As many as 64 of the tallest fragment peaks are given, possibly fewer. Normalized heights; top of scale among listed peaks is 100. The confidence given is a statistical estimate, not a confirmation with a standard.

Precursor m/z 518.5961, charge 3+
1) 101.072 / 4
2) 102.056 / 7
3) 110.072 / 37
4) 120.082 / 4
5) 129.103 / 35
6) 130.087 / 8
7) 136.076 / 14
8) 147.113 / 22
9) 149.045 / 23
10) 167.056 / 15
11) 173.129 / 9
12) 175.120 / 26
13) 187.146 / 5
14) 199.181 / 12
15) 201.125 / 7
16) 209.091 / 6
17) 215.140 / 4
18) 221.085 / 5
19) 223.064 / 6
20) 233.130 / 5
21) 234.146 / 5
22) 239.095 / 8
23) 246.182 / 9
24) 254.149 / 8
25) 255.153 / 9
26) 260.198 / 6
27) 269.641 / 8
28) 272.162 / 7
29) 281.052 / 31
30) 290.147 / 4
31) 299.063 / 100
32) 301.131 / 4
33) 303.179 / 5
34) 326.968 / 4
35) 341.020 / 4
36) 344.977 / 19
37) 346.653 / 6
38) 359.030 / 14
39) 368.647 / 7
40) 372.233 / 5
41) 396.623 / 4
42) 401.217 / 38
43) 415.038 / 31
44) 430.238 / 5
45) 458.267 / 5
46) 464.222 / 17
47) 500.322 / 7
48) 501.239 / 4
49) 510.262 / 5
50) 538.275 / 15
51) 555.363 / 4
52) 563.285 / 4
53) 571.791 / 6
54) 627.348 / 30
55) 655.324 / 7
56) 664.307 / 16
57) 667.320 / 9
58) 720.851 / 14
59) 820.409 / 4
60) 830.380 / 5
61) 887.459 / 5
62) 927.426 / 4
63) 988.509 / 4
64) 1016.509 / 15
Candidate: LIERDPYEHPER
Confidence: 0.99
Calculated mass: 1552.7634 Da | From protein: Tyrosine-protein phosphatase non-receptor type 23 (PTPN23, Q9H3S7) | Location: 1159-1170 | Order not shown by the fragments: E3-D5, P10-E11
Fragment ions:
ion	m/z
y1	175.120
y3	401.217
y4	538.275
y4^2	269.641
y5	667.320
y6	830.380
y7^2	464.222
y10^2	664.307
y11^2	720.851
b5	627.348
b7	887.459
b8	1016.509
a2	199.181
a8	988.509
Imm-E	102.056
Imm-H	110.072
Imm-Y	136.076

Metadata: The sample was taken from Homo sapiens. Experimental condition: strain: U-2 OS; material: cells. Digestion: trypsin. Acquired on Q Exactive HF with HCD.